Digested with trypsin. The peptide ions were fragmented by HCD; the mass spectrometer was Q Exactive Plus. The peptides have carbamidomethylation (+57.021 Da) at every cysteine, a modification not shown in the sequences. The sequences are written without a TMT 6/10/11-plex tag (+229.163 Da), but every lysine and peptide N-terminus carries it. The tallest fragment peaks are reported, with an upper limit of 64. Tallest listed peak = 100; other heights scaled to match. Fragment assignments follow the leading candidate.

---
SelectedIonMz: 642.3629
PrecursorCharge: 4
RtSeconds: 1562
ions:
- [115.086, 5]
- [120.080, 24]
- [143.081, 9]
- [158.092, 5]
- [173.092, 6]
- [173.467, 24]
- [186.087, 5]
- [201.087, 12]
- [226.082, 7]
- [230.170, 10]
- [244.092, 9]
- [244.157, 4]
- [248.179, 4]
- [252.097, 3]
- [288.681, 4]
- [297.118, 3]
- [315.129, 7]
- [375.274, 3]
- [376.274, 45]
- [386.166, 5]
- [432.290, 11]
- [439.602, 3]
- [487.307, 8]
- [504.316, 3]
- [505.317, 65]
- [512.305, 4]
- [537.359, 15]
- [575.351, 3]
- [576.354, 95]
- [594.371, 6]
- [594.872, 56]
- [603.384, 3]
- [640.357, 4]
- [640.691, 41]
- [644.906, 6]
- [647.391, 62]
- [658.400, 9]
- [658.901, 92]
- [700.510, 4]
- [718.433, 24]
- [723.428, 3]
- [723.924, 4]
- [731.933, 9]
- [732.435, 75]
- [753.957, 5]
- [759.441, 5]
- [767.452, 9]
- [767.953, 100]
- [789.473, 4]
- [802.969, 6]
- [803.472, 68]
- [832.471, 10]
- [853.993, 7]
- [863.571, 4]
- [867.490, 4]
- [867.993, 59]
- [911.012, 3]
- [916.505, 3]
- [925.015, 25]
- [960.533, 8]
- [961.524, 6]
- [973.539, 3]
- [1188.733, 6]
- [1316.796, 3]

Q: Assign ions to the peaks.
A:
115.086  int. AA-CO
120.080  immonium F
143.081  int. AA
158.092  int. NA-CO
173.092  int. AE-CO
186.087  int. NA
201.087  int. AE
230.170  cleaved tag
244.092  int. DQ
244.157  y2-H2O++
288.681  y3++
297.118  int. AEN-H2O
315.129  int. AEN
376.274  y1
386.166  int. AAEN
432.290  b3++
487.307  y2-H2O
505.317  y2
537.359  b5++
576.354  y3
594.872  b6++
647.391  y4
658.901  b7++
700.510  b2
718.433  y5
723.428  b8-H2O++
723.924  b8-NH3++
732.435  b8++
759.441  b9-NH3++
767.953  b9++
803.472  b10++
832.471  y6
863.571  b3
867.993  b11++
916.505  b12-NH3++
925.015  b12++
960.533  b13++
1188.733  b6
1316.796  b7

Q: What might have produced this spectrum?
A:
1. LKYPLDQFAAENAAAEK [good]

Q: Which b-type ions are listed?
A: b2, b3, b5, b6, b7, b8, b9, b10, b11, b12 and b13.

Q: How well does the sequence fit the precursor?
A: The error is -7.3 ppm, given a calculated m/z of 642.3676.